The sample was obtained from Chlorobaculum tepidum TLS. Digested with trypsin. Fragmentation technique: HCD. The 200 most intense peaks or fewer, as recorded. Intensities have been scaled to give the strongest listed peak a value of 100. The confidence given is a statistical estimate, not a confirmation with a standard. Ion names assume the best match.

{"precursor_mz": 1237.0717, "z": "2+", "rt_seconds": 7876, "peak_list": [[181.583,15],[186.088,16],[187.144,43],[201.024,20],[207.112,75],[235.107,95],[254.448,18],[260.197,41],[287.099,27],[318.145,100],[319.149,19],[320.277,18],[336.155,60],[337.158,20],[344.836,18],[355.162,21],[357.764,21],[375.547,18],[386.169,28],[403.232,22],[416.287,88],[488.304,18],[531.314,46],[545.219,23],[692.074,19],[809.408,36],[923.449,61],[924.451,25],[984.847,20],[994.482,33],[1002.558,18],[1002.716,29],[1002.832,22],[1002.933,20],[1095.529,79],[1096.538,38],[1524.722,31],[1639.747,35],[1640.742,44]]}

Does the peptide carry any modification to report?
Yes. Reportable: deamidation on N19.

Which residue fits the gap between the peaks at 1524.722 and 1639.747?
A residue mass of 115.027, that of aspartate (D), matches the observed gap of 115.025.

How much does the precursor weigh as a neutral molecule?
2472.129 Da, i.e. (m/z − 1.00728) × 2.

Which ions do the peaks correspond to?
y2+ (260.20), y4+ (416.29), y5+ (531.31), y7+ (809.41), y8+ (923.45), y9+ (994.48), y10+ (1095.53), y14+ (1524.72), y15+ (1639.75), b2+ (235.11), b3+ (336.16), b3-H2O+ (318.15), a2+ (207.11), int AN (186.09), int GDN (287.10), int GDNV (386.17), b3-H2O+ isotope (319.15), b3+ isotope (337.16), y8+ isotope (924.45), y10+ isotope (1096.54), y15+ isotope (1640.74)

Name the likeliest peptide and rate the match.
SFTIGDNVDSDNITANYDN(deam)GVLK
Conf.: high, 99%

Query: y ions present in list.
y2, y4, y5, y7, y8, y9, y10, y14 and y15.

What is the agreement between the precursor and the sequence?
The computed m/z is 1237.0719; the error is therefore -0.2 ppm.